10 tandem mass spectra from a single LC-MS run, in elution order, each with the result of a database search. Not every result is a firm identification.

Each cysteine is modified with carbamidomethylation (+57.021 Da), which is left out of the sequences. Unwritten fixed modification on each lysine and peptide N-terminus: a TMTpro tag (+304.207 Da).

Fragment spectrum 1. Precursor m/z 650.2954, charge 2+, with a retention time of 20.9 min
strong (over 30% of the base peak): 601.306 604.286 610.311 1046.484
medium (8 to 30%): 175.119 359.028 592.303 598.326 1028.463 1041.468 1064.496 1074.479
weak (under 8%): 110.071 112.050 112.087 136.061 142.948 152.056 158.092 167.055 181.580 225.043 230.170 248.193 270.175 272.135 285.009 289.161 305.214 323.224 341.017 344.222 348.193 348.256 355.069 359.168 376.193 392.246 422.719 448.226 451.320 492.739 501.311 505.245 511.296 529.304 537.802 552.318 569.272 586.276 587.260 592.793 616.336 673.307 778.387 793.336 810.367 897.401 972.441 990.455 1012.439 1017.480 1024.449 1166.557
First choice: SHS[Phospho]PMSNR
Confidence: very high, 99%
Formula: C43[13C]7H84N15[15N]2O19PS
Explained intensity: 42%
Protein: Transformer-2 protein homolog alpha (Tra2a, Q6PFR5)
Taxon: Mus musculus
Fragment matches: 110.071 (Imm-H), 112.087 (Imm-R-NH3), 158.092 (y1-NH3), 175.119 (y1), 272.135 (y2-NH3), 289.161 (y2), 305.214 (whole tag), 348.193 (b4-H3PO4^2+), 359.168 (y3-NH3), 376.193 (y3), 392.246 (b1), 501.311 (a2), 511.296 (b2-H2O), 529.304 (b2), 586.276 (y5-H2O), 587.260 (y5-NH3), 598.326 (b3-H3PO4), 601.306 (p-H3PO4^2+), 604.286 (y5), 673.307 (y6-H3PO4), 810.367 (y7-H3PO4)

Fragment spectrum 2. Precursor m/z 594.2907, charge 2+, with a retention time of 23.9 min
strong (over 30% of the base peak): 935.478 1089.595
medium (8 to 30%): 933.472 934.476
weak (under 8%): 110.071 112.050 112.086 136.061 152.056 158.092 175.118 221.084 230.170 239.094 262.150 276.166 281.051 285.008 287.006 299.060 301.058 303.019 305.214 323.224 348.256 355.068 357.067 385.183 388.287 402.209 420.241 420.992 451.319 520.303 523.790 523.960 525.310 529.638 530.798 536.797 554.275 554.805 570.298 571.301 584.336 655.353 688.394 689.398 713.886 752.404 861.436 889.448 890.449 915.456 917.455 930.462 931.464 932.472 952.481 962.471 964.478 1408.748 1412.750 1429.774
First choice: GGTPAGS[Phospho]TR
Confidence: high, 85%
Formula: C39[13C]7H80N13[15N]2O19P
Explained intensity: 8%
Protein: Dihydropyrimidinase-related protein 3 (Dpysl3, Q62188)
Taxon: Mus musculus
Fragment matches: 112.086 (Imm-R-NH3), 158.092 (y1-NH3), 175.118 (y1), 276.166 (y2), 305.214 (whole tag), 402.209 (y4-H3PO4), 520.303 (b3), 570.298 (y6-H3PO4), 688.394 (b5)

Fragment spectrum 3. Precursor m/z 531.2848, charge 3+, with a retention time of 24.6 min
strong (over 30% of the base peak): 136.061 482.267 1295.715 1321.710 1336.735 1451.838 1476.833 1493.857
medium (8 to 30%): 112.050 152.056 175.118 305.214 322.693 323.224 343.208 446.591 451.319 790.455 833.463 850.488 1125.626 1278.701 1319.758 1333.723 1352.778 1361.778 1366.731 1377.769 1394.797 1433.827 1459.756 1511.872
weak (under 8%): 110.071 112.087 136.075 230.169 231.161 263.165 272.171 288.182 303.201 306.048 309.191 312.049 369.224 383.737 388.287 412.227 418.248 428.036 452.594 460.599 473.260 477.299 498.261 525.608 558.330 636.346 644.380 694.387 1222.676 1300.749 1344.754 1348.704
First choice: RNS[Phospho]PVERPPR
Confidence: high, 90%
Formula: C58[13C]7H112N21[15N]2O21P
Explained intensity: 15%
Protein: Ubiquitin carboxyl-terminal hydrolase 19 (Usp19, Q3UJD6)
Taxon: Mus musculus
Fragment matches: 112.087 (Imm-R-NH3), 175.118 (y1), 231.161 (b1^2+), 263.165 (y4^2+), 272.171 (y2), 288.182 (b2^2+), 305.214 (whole tag), 322.693 (b3-H3PO4^2+), 369.224 (y3), 525.608 (p-NH3^3+), 558.330 (b2-NH3), 644.380 (b3-H3PO4), 833.463 (y7-NH3), 850.488 (y7), 1319.758 (b9-H3PO4)

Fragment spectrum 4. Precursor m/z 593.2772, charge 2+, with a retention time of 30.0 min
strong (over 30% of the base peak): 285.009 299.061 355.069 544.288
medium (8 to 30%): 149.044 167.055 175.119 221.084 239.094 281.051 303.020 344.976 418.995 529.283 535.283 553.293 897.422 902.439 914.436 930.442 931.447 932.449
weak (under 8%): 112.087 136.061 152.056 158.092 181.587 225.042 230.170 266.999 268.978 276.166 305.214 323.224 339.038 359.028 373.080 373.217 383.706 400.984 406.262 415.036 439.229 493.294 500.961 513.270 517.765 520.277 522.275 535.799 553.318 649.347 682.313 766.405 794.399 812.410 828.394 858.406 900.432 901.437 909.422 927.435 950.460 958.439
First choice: TSSS[Phospho]YTR
Confidence: low, 60%
Alternative assignments: TSS[Phospho]SYTR (very low, 35%)
The doubt is over which residue is modified.
Protein: Protein phosphatase 1 regulatory subunit 12A (Ppp1r12a, Q9DBR7)
Taxon: Mus musculus
Fragment matches (best match): 112.087 (Imm-R-NH3), 158.092 (y1-NH3), 175.119 (y1), 276.166 (y2), 305.214 (whole tag), 406.262 (b1), 439.229 (y3), 493.294 (b2), 544.288 (p-H3PO4^2+), 649.347 (b4-H3PO4), 682.313 (y6-H3PO4), 812.410 (b5-H3PO4)

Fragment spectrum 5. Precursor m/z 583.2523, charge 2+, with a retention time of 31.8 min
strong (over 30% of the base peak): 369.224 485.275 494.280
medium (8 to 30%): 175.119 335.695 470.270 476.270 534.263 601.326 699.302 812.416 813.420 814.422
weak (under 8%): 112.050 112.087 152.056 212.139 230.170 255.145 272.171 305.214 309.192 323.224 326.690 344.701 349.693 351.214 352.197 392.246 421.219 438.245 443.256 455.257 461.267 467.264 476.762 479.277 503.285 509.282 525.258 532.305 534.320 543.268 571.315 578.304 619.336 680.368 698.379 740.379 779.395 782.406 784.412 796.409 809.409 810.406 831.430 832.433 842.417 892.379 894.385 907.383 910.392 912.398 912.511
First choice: SS[Phospho]AS[Phospho]PPR
Confidence: high, 95%
Formula: C36[13C]7H75N11[15N]2O20P2
Explained intensity: 26%
Protein: Negative elongation factor E (Nelfe, P19426)
Taxon: Mus musculus
Fragment matches: 112.087 (Imm-R-NH3), 175.119 (y1), 255.145 (y2-NH3), 272.171 (y2), 305.214 (whole tag), 351.214 (y3-H2O), 352.197 (y3-NH3), 369.224 (y3), 392.246 (b1), 438.245 (y4-H3PO4), 461.267 (b2-H3PO4), 509.282 (y5-H3PO4), 532.305 (b3-H3PO4), 534.263 (p-H3PO4^2+), 699.302 (b4-H3PO4)

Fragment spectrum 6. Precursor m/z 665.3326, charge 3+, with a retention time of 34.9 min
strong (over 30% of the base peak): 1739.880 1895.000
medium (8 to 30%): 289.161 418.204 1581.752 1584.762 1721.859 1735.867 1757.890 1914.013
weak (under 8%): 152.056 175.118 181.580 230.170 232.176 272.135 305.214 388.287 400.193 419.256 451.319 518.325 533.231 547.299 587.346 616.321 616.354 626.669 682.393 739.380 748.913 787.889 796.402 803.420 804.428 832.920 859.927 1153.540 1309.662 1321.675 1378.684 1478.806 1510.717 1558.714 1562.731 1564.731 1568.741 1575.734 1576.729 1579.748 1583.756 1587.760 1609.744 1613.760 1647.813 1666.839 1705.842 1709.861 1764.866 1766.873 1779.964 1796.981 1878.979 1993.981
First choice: NVS[Phospho]SEQKDENR
Confidence: high, 95%
Formula: C66[13C]14H135N20[15N]4O32P
Explained intensity: 17%
Protein: MAP/microtubule affinity-regulating kinase 3 (Mark3, Q03141)
Taxon: Mus musculus
Fragment matches: 175.118 (y1), 272.135 (y2-NH3), 289.161 (y2), 305.214 (whole tag), 400.193 (y3-H2O), 418.204 (y3), 419.256 (b1), 518.325 (b2), 533.231 (y4), 547.299 (y6^2+), 587.346 (b3-H3PO4), 682.393 (b7-H3PO4^2+), 739.380 (y10-H3PO4^2+), 803.420 (b5-H3PO4), 804.428 (b9-H3PO4^2+), 1309.662 (y8), 1378.684 (y9-H3PO4), 1478.806 (b8-H3PO4), 1558.714 (y10-NH3), 1575.734 (y10), 1576.729 (y10 M+1), 1993.981 (p)

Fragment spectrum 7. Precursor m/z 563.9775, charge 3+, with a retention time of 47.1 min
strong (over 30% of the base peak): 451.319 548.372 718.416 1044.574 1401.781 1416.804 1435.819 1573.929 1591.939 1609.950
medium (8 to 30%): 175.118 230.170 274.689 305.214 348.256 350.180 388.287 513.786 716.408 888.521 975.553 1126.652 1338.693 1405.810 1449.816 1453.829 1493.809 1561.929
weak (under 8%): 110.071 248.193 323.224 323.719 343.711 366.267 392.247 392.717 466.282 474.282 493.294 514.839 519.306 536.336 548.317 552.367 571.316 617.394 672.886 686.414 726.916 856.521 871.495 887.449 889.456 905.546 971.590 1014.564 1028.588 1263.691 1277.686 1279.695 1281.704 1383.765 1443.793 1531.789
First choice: RAADLGSS[Phospho]PK
Confidence: very high, 98%
Formula: C57[13C]14H123N16[15N]4O24P
Explained intensity: 28%
Protein: Microcephalin (Mcph1, Q7TT79)
Taxon: Mus musculus
Fragment matches: 274.689 (y2^2+), 305.214 (whole tag), 451.319 (y1), 548.372 (y2), 571.316 (b9-H3PO4^2+), 617.394 (y3-H3PO4), 718.416 (b4), 871.495 (b6-NH3), 888.521 (b6), 975.553 (b7), 1044.574 (b8-H3PO4)

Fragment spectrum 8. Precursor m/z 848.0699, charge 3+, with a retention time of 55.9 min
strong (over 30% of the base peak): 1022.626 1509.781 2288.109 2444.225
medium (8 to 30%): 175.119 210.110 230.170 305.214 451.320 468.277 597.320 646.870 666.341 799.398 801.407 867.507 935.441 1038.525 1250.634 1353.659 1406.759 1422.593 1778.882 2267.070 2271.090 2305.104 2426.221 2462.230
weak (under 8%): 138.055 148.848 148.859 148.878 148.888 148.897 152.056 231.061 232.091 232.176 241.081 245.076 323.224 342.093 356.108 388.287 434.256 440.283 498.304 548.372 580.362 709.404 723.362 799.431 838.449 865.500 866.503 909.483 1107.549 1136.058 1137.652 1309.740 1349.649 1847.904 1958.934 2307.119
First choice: YES[Phospho]GPDGGEEDGTGSLKR
Confidence: high, 90%
Formula: C91[13C]14H167N24[15N]4O42P
Explained intensity: 28%
Protein: Kinesin light chain (Klc1, Q7M6Z9)
Taxon: Mus musculus
Fragment matches: 175.119 (y1), 305.214 (whole tag), 440.283 (a1), 468.277 (b1), 597.320 (b2), 666.341 (b3-H3PO4), 723.362 (b4-H3PO4), 935.441 (b6-H3PO4), 1022.626 (y7), 1137.652 (y8), 1422.593 (b11-H3PO4), 1509.781 (y12), 1778.882 (y15), 1847.904 (y16-H3PO4)

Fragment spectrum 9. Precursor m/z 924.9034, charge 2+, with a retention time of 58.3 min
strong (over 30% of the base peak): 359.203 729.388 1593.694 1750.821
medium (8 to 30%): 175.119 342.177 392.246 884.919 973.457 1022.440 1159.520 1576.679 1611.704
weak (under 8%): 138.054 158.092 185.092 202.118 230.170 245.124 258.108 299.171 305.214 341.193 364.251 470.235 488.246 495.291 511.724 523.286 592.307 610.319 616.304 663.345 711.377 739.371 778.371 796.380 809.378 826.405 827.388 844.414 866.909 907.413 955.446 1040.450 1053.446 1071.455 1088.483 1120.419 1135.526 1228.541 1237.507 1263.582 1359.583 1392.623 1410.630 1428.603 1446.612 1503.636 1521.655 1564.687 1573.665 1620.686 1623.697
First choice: SMS[Phospho]ADEDLQEPSR
Confidence: very high, 99%
Formula: C65[13C]7H119N18[15N]2O32PS
Explained intensity: 48%
Protein: Negative elongation factor E (Nelfe, P19426)
Taxon: Mus musculus
Fragment matches: 158.092 (y1-NH3), 175.119 (y1), 185.092 (int. PS), 245.124 (y2-NH3), 258.108 (int. QE), 305.214 (whole tag), 341.193 (y3-H2O), 342.177 (y3-NH3), 359.203 (y3), 364.251 (a1), 392.246 (b1), 470.235 (y4-H2O), 488.246 (y4), 495.291 (a2), 523.286 (b2), 592.307 (b3-H3PO4), 616.304 (y5), 663.345 (b4-H3PO4), 711.377 (y6-H2O), 729.388 (y6), 778.371 (b5-H3PO4), 826.405 (y7-H2O), 827.388 (y7-NH3), 844.414 (y7), 907.413 (b6-H3PO4), 955.446 (y8-H2O), 973.457 (y8), 1022.440 (b7-H3PO4), 1071.455 (y9-NH3), 1088.483 (y9), 1120.419 (b7), 1135.526 (b8-H3PO4), 1159.520 (y10), 1228.541 (y11-H3PO4), 1263.582 (b9-H3PO4), 1359.583 (y12-H3PO4), 1392.623 (b10-H3PO4)

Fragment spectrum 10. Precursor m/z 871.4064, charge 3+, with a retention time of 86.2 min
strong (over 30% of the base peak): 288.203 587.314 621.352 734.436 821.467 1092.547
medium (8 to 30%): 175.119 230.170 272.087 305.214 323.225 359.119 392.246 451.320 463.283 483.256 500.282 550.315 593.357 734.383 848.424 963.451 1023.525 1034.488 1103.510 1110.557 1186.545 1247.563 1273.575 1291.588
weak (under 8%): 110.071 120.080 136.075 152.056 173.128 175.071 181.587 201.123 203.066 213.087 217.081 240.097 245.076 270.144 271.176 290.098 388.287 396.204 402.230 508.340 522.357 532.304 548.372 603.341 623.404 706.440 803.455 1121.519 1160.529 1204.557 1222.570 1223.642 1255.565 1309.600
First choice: SASAISSDSIS[Phospho]TSADNFSPDLR
Confidence: moderate, 80%
Alternative assignments: SASAISSDSIST[Phospho]SADNFSPDLR (very low, 15%); SASAISSDSISTS[Phospho]ADNFSPDLR (very low, 5%)
The doubt is over which residue is modified.
Protein: Phosphatidylinositol-3,5-bisphosphate 3-phosphatase MTMR2 (Mtmr2, Q9Z2D1)
Taxon: Mus musculus
Fragment matches (best match): 120.080 (Imm-F), 173.128 (int. IS-CO), 175.071 (int. SS), 175.119 (y1), 201.123 (int. IS), 203.066 (int. SD), 213.087 (int. PD), 271.176 (y2-NH3), 272.087 (int. SSD-H2O), 288.203 (y2), 290.098 (int. SSD), 305.214 (whole tag), 392.246 (b1), 463.283 (b2), 483.256 (y4-NH3), 500.282 (y4), 532.304 (b3-H2O), 550.315 (b3), 587.314 (y5), 593.357 (a4), 603.341 (b4-H2O), 621.352 (b4), 706.440 (a5), 734.383 (y6), 734.436 (b5), 803.455 (b6-H2O), 821.467 (b6), 848.424 (y7), 963.451 (y8), 1023.525 (b8), 1034.488 (y9), 1092.547 (b9-H2O), 1103.510 (y10-H2O), 1110.557 (b9), 1121.519 (y10), 1204.557 (y11-H2O), 1222.570 (y11), 1223.642 (b10), 1291.588 (y12-H3PO4)

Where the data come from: Material from Mus musculus was analysed. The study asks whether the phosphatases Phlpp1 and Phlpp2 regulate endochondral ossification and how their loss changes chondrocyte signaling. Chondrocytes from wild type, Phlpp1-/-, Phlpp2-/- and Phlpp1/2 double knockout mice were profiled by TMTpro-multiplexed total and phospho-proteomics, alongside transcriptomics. Experimental condition: material: chondrocytes; extract: phosphopeptide enriched (Fe-NTA); fraction: 11. The enzyme used for digestion was trypsin. Instrument = Orbitrap Fusion Lumos.